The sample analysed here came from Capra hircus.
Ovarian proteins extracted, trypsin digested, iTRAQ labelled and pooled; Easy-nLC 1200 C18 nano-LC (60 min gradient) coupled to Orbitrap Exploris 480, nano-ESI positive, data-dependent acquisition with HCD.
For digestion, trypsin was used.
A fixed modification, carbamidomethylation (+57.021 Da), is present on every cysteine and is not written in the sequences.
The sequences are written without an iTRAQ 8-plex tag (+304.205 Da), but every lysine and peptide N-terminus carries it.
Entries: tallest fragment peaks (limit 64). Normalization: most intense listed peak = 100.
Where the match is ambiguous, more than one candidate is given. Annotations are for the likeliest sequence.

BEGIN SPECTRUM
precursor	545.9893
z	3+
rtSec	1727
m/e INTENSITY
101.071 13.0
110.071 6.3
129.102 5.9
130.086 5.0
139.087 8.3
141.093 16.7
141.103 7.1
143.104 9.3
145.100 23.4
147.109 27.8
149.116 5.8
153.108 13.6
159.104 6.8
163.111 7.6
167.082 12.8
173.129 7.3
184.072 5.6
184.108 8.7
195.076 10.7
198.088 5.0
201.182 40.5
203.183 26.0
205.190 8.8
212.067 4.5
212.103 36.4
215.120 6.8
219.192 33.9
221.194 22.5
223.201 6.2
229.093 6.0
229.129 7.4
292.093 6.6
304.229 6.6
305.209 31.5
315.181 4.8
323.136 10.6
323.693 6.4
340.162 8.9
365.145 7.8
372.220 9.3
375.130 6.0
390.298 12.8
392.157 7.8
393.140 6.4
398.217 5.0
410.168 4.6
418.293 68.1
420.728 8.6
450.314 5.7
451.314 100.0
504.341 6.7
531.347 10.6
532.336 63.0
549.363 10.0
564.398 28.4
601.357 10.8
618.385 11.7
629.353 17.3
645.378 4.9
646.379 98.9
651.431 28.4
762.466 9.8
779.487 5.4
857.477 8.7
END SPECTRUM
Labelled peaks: [(451.314, "y1+"), (564.398, "y2+"), (651.431, "y3+"), (779.487, "y4+"), (418.293, "b1+"), (532.336, "b2+"), (646.379, "b3+"), (857.477, "b5+"), (762.466, "y4-NH3+"), (629.353, "b3-NH3+"), (390.298, "a1+"), (504.341, "a2+"), (618.385, "a3+"), (184.108, "internal NP-CO"), (212.103, "internal NP"), (229.093, "internal NN"), (101.071, "imm. Q"), (305.209, "tag ion")]
Candidate: INNPNQSIK (high)
Precursor mass error: -6.4 ppm; Matched intensity: 53%; Bonds covered: 7 of 8; Measured neutral mass: 1634.946 Da